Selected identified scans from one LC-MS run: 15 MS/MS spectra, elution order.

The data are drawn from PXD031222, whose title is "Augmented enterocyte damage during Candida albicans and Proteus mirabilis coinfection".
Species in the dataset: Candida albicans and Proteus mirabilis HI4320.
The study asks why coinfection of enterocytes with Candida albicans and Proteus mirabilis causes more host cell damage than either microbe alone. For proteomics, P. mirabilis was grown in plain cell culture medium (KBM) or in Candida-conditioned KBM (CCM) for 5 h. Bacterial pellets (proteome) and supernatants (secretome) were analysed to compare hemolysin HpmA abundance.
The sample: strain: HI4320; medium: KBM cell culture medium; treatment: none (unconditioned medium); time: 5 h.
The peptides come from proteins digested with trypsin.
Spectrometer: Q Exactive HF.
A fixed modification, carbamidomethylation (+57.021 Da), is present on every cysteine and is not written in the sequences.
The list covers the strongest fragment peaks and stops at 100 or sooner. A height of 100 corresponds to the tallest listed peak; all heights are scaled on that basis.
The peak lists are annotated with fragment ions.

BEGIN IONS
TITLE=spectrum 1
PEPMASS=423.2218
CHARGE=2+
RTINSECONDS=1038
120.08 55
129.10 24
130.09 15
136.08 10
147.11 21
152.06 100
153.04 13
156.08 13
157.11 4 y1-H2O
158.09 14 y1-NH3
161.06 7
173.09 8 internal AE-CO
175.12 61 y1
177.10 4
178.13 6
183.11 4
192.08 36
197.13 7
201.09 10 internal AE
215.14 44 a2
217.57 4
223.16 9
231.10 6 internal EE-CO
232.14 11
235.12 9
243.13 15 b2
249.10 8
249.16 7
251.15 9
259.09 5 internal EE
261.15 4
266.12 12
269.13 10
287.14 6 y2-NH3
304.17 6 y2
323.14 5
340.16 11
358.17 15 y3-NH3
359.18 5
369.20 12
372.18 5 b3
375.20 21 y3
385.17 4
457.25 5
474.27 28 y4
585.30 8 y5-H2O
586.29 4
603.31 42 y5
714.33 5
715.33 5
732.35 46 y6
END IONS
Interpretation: IEEVAER [99%]
Explained intensity: 43%; Bonds covered: 6 of 6; Species: Proteus mirabilis; Measured neutral mass: 844.429 Da; Stretches of unproven order: none

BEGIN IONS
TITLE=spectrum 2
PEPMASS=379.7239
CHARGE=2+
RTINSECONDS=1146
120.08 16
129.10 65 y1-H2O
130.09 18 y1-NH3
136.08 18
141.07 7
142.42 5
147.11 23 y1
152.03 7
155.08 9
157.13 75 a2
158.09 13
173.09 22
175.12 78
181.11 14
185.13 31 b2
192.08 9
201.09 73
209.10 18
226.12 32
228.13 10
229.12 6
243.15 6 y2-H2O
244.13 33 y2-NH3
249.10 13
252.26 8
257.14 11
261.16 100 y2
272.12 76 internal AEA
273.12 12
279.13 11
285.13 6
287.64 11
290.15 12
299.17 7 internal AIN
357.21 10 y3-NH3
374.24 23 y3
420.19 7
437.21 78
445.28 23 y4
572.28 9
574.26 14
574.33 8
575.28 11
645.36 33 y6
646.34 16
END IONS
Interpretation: IAEAINK [99%]
Explained intensity: 48%; Bonds covered: 6 of 6; Species: Proteus mirabilis; Measured neutral mass: 757.433 Da; Stretches of unproven order: none

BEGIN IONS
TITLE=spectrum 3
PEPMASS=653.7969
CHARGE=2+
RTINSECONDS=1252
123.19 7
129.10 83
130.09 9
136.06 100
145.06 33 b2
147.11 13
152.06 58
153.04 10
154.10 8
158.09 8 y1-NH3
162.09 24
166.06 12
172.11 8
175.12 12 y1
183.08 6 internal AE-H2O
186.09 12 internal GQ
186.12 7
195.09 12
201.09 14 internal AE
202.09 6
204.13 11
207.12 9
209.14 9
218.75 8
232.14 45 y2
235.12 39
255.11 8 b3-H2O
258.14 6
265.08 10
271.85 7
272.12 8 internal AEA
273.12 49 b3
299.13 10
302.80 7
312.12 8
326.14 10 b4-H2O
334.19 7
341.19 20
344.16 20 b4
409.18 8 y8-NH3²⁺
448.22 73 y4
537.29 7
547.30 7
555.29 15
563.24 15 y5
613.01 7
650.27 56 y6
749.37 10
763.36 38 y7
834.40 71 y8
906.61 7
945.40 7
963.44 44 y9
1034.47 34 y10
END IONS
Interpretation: SGQAEALSDSEGR [99%]
Explained intensity: 50%; Bonds covered: 10 of 12; Species: Proteus mirabilis; Measured neutral mass: 1305.579 Da; Stretches of unproven order: S1-G2, S10-E11

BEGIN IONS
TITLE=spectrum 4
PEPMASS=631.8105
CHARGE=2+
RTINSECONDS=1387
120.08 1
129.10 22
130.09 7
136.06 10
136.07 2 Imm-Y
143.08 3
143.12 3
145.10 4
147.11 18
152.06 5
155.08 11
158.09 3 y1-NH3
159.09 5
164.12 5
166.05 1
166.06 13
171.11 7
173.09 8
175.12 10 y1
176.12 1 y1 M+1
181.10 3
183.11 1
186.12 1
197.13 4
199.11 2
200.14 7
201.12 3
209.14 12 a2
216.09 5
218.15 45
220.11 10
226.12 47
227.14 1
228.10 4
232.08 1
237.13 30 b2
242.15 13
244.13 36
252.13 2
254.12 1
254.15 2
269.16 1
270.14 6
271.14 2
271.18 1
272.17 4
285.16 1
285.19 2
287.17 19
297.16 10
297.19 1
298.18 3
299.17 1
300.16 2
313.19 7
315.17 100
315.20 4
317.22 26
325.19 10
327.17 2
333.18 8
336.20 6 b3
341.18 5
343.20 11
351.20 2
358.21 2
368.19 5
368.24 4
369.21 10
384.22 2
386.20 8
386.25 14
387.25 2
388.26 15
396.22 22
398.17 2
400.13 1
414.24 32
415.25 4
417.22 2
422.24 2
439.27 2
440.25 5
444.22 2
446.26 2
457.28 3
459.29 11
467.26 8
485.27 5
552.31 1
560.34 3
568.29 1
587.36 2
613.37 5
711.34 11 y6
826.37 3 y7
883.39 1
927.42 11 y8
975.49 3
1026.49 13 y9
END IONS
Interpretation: VHVTDYTNASR [90%]
Explained intensity: 12%; Bonds covered: 5 of 10; Species: Proteus mirabilis; Measured neutral mass: 1261.606 Da; Stretches of unproven order: V1-H2, Y6-S10

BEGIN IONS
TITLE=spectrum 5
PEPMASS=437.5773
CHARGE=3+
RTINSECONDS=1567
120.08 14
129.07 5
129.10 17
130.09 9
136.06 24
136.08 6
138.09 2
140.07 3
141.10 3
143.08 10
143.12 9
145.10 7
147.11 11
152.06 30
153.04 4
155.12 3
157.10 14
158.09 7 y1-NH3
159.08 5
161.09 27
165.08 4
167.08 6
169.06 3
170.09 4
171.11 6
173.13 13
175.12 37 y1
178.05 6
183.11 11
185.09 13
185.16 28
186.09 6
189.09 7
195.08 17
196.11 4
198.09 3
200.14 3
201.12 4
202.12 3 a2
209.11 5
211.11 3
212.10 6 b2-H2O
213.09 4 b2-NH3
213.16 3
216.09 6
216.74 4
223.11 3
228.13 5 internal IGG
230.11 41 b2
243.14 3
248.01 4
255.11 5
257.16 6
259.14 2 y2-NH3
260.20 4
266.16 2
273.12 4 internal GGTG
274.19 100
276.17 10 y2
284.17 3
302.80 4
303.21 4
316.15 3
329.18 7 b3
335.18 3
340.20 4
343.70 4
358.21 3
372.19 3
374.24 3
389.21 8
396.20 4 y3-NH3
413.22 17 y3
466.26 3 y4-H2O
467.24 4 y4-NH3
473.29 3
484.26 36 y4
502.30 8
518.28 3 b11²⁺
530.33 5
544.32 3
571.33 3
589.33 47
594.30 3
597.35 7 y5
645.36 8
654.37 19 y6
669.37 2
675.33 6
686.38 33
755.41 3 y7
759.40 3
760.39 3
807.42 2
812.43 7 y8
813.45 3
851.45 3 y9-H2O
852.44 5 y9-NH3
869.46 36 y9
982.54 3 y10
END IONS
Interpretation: TQVIGGTGIAHTR [99%]
Explained intensity: 29%; Bonds covered: 11 of 12; Species: Proteus mirabilis; Measured neutral mass: 1309.710 Da; Stretches of unproven order: T1-Q2

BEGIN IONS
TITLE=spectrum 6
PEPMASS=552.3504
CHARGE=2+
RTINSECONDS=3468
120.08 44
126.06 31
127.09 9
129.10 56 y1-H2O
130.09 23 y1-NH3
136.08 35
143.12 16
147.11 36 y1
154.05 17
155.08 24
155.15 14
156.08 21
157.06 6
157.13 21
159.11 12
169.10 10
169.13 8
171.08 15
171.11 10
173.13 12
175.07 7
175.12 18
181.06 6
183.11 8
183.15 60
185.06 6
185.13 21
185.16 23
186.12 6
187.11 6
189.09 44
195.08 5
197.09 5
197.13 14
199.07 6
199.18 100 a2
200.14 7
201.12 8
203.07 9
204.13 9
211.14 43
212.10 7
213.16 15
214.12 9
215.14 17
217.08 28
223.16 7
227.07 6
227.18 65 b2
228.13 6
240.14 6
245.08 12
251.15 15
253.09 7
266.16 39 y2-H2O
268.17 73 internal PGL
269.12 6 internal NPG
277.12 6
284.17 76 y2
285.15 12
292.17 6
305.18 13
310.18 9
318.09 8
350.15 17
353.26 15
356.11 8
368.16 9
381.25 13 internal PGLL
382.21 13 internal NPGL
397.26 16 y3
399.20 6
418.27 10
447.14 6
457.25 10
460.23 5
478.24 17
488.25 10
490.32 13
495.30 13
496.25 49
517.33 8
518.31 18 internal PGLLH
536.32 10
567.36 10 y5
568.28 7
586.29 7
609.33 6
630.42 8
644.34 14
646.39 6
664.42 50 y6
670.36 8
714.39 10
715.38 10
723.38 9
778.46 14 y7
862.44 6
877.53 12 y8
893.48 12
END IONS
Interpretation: LLVNPGLLHK [99%]
Explained intensity: 36%; Bonds covered: 7 of 9; Species: Proteus mirabilis; Measured neutral mass: 1102.686 Da; Stretches of unproven order: G6-L7
Probable co-eluting peptide: EDEVIVLTGK, charge 2, m/z 551.80; its peaks: y2 204.13, b2 245.08, y3 305.18, y4 418.27, y5 517.33, y6 630.42

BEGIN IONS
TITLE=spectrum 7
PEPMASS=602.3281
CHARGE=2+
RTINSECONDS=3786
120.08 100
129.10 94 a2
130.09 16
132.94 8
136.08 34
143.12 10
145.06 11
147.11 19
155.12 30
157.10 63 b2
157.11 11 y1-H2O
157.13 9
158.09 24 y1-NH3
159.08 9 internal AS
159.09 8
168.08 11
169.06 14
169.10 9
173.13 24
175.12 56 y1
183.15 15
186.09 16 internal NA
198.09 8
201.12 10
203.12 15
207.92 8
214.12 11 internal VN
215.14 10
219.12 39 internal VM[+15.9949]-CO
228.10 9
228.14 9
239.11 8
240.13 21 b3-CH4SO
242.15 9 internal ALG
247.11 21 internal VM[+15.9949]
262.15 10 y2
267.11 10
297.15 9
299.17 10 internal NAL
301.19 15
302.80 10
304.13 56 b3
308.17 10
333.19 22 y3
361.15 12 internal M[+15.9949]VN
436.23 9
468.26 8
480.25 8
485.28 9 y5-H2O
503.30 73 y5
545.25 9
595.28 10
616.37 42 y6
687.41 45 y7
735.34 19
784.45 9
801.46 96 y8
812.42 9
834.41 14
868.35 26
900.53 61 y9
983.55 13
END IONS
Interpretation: GVM[+15.9949]VNALGLASR [99%]
Explained intensity: 58%; Bonds covered: 9 of 11; Species: Proteus mirabilis; Measured neutral mass: 1202.642 Da; Stretches of unproven order: G1-V2, G8-L9

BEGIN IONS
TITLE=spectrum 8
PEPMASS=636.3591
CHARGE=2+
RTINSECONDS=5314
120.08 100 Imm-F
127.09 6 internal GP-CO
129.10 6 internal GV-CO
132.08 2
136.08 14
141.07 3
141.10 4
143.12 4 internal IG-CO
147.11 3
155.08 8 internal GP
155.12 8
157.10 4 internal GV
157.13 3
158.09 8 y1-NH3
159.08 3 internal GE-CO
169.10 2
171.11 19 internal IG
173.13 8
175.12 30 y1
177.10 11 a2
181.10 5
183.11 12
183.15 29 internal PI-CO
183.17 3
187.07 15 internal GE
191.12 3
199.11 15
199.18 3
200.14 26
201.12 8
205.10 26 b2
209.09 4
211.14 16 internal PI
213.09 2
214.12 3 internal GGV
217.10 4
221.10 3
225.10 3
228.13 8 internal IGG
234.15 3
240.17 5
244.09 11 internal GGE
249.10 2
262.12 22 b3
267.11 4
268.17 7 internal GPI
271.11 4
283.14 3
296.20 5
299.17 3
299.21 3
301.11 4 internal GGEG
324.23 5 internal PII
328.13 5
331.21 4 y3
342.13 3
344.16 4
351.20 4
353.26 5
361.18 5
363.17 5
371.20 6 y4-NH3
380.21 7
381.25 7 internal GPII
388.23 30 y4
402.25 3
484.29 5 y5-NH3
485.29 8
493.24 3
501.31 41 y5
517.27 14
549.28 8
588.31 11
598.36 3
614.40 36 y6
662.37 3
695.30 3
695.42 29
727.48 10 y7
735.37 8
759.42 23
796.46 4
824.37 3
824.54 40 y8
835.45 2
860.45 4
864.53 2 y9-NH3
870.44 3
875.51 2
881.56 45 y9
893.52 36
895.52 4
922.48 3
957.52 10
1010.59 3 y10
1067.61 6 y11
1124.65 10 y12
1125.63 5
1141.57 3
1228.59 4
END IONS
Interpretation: FGGEGPIIIGGVR [99%]
Explained intensity: 59%; Bonds covered: 11 of 12; Species: Proteus mirabilis; Measured neutral mass: 1270.704 Da; Stretches of unproven order: G11-V12
Probable co-eluting peptide: ISLPTPIM[+15.9949]AGVR, charge 2, m/z 635.86; its peaks: b2 201.12, y4 402.25, y5 549.28, y6 662.37, y7 759.42, y9 957.52

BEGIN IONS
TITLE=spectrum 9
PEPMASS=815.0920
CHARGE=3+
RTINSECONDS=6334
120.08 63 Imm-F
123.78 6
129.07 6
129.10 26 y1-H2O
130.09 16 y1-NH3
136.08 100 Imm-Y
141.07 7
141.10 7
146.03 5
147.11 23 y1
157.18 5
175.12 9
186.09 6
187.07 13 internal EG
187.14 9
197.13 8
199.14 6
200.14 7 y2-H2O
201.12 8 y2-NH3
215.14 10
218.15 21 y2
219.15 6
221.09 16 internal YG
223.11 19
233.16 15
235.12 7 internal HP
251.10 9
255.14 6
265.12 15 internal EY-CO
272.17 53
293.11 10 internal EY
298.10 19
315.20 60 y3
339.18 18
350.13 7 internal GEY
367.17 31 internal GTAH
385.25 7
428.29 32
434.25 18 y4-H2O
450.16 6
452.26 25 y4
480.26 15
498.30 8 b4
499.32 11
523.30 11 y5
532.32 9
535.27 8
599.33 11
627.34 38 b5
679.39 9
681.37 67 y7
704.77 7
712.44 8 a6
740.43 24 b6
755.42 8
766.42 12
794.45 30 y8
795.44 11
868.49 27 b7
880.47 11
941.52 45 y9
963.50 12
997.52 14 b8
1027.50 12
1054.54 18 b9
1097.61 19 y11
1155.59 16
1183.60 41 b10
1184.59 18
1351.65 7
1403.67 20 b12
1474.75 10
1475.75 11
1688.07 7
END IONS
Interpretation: LLRDELQEGEYGVFLGTAHPAK [99%]
Explained intensity: 63%; Bonds covered: 17 of 21; Species: Proteus mirabilis; Measured neutral mass: 2442.254 Da; Stretches of unproven order: L1-D4, G16-T17

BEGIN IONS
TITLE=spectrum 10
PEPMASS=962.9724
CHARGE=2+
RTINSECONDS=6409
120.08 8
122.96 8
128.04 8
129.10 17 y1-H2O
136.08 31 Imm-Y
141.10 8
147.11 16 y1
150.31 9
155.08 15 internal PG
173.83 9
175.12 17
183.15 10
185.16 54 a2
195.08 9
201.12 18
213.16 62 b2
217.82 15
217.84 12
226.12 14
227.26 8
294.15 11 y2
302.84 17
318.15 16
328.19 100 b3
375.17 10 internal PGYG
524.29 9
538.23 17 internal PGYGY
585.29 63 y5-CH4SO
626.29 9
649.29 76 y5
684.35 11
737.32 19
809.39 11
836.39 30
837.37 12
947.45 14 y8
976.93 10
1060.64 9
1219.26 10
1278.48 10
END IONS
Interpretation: LVDLPGYGYAQVPEEM[+15.9949]K [90%]
Explained intensity: 60%; Bonds covered: 6 of 16; Species: Proteus mirabilis; Measured neutral mass: 1923.930 Da; Stretches of unproven order: L1-V2, L4-Y9, A10-V12, P13-E15

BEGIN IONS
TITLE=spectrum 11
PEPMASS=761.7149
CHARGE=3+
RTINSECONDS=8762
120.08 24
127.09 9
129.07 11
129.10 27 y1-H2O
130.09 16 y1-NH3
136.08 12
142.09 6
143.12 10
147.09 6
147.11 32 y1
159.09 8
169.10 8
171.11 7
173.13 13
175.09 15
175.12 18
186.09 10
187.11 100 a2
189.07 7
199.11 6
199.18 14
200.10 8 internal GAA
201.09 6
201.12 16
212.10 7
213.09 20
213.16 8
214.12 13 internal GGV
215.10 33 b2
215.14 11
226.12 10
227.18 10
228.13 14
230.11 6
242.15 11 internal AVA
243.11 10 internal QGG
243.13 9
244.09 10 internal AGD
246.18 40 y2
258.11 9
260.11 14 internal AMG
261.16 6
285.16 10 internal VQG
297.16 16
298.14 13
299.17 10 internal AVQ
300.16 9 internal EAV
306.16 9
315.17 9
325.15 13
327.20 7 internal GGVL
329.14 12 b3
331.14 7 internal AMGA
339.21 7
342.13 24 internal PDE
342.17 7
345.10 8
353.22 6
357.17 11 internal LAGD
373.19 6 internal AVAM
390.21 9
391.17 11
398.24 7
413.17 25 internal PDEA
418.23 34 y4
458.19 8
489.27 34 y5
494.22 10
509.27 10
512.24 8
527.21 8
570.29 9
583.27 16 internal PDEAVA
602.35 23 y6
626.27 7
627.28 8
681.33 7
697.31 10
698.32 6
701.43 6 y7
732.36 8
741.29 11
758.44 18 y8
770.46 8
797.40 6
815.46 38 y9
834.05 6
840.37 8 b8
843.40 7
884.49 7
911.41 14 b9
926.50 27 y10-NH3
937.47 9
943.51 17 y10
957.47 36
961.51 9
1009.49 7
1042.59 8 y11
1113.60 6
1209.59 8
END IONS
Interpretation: DVNPDEAVAMGAAVQGGVLAGDVK [99%]
Explained intensity: 51%; Bonds covered: 14 of 23; Species: Proteus mirabilis; Measured neutral mass: 2282.123 Da; Stretches of unproven order: D1-V2, P4-V8, M10-A13, G21-D22

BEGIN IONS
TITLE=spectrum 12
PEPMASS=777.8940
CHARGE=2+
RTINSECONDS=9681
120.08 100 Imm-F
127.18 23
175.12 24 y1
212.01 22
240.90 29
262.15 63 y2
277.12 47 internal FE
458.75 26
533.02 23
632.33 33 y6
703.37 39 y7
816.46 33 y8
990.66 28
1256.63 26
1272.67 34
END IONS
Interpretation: SDFEFILAGVVDSR [90%]
Explained intensity: 62%; Bonds covered: 5 of 13; Species: Proteus mirabilis; Measured neutral mass: 1553.773 Da; Stretches of unproven order: S1-I6, G9-D12

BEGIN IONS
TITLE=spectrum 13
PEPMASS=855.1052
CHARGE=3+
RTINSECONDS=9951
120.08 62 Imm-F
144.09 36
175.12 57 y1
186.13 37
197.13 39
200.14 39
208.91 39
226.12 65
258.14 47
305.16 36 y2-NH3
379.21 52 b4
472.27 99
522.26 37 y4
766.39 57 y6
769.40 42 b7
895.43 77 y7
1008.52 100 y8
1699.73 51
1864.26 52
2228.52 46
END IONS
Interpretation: AGLHIYNLGTGNGTSVIEMIEAFR [90%]
Explained intensity: 49%; Bonds covered: 7 of 23; Species: Proteus mirabilis; Measured neutral mass: 2562.294 Da; Stretches of unproven order: A1-H4, I5-N7, L8-V16, M19-I20, E21-F23

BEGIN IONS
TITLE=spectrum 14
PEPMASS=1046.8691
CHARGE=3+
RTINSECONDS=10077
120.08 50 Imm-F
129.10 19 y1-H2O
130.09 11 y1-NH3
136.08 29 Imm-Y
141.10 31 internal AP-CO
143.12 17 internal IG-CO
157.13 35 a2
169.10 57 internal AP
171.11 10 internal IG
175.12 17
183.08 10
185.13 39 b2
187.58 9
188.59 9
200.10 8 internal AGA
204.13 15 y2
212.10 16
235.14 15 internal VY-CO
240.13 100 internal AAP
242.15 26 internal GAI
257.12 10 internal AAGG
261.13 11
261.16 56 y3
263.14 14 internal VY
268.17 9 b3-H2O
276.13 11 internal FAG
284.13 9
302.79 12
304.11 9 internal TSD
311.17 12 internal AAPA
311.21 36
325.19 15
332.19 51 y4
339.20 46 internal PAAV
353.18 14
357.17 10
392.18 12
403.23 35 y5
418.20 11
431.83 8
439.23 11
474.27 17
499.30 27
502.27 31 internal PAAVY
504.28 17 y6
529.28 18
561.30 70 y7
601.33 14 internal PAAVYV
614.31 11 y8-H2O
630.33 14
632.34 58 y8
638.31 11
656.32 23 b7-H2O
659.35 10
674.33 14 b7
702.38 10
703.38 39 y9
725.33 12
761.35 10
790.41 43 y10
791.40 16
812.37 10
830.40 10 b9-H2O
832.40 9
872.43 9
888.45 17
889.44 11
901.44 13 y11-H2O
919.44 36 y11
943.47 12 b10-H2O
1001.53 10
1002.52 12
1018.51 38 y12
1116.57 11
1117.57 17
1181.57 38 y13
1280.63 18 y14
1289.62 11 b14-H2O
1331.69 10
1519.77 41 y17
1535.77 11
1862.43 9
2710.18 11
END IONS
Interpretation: ALTSDSVSSIFAGAIGAAPAAVYVESAAGTAAGGK [90%]
Explained intensity: 71%; Bonds covered: 16 of 34; Species: Proteus mirabilis; Measured neutral mass: 3137.585 Da; Stretches of unproven order: A1-L2, T3-V7, S8-A18, P19-A21, G34-K35

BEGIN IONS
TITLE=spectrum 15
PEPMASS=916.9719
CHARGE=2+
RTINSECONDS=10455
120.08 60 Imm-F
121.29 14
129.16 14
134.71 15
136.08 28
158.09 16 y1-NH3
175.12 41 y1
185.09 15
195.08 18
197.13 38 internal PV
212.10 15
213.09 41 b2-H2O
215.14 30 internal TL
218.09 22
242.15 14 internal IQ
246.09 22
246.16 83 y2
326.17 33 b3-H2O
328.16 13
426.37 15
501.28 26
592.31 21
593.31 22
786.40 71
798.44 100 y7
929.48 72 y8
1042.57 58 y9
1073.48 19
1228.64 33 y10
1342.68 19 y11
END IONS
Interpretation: ETLFNWLMPVIQDAR [99%]
Explained intensity: 65%; Bonds covered: 7 of 14; Species: Proteus mirabilis; Measured neutral mass: 1831.929 Da; Stretches of unproven order: E1-F4, P9-D13